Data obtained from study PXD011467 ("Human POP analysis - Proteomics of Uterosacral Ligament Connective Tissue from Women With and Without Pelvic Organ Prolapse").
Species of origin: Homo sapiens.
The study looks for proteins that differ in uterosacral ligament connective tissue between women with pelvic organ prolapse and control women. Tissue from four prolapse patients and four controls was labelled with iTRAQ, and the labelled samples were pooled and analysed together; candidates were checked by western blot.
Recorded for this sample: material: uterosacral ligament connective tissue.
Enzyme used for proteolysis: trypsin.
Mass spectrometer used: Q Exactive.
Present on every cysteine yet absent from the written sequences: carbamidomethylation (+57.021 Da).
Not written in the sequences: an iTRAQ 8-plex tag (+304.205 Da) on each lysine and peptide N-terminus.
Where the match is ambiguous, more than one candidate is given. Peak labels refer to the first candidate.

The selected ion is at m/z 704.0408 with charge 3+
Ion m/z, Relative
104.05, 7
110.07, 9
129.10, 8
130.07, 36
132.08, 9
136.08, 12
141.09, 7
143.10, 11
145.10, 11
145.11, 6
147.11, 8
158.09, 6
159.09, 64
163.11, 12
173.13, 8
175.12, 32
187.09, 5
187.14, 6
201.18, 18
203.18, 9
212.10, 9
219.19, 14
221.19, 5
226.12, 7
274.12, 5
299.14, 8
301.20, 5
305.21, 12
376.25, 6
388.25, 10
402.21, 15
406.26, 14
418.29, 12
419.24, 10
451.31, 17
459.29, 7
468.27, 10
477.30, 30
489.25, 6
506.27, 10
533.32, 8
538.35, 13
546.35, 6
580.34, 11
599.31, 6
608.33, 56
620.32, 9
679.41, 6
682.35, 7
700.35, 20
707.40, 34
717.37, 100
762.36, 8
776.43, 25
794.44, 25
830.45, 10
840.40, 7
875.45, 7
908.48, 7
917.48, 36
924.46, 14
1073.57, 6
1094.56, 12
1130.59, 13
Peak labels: 717.37 (y6); 159.09 (imm(W)); 608.33 (b3); 917.48 (y8); 707.40 (b4); 175.12 (y1); 477.30 (b2); 776.43 (b5-H2O); 794.44 (b5); 700.35 (y6-NH3); 402.21 (y3-NH3); 406.26 (b1); 1130.59 (y11); 1094.56 (b8); 580.34 (a3); 506.27 (y4); 419.24 (y3); 830.45 (y7); 620.32 (y5); 212.10 (PN internal); 299.14 (PNS internal); 104.05 (imm(M)); 459.29 (b2-H2O); 1073.57 (y10); 489.25 (y4-NH3); 679.41 (a4); 158.09 (y1-NH3); 274.12 (SW internal)
Candidate peptides:
* TAMVSWGGVSIPNSPFR - very strong, 99%
Mods: only the fixed ones
Molecular formula: C88[13C]7H148N25[15N]O26S
Explained intensity: 62%
Bonds covered: 15 of 16
Protein: Filamin-A (FLNA, P21333)
Protein positions: 744-760
Taxon: Homo sapiens
Precursor neutral mass: 2109.101 Da
Residues whose order the peaks leave open: P15-F16